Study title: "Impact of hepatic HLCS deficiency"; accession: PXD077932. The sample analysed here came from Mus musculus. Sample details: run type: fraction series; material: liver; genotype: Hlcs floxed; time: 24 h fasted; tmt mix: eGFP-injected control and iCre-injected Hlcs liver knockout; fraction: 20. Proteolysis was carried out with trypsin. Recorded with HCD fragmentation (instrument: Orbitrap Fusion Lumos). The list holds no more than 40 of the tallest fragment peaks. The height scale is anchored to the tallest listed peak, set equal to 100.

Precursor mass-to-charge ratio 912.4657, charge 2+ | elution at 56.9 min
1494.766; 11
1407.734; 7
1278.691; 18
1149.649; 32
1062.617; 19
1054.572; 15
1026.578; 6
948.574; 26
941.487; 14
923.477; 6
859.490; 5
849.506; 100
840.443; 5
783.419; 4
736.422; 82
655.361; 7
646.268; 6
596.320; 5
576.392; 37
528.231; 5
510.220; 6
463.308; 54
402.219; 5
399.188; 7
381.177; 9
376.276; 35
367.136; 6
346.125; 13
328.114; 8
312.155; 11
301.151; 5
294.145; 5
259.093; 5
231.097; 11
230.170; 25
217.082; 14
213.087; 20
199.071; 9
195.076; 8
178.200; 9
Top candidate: ETVSEESNVLC(+57.02)LSK(+229.16), 99%
Molecular formula: C73[13C]4H131N18[15N]O29S; Backbone bonds with an ion: 12 of 13; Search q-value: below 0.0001; Source protein: Elongation factor 2 (Eef2, P58252); Protein positions: 581-594; Measured neutral mass: 1822.917 Da
Peaks accounted for:
376.276	y1
463.308	y2
576.392	y3
736.422	y4
849.506	y5
948.574	y6
1062.617	y7
1149.649	y8
1278.691	y9
1407.734	y10
1494.766	y11
231.097	b2
213.087	b2-H2O
312.155	b3-H2O
399.188	b4-H2O
528.231	b5-H2O
199.071	internal SE-H2O
217.082	internal SE
259.093	internal EE
301.151	internal SNV
328.114	internal SEE-H2O
346.125	internal SEE
230.170	cleaved tag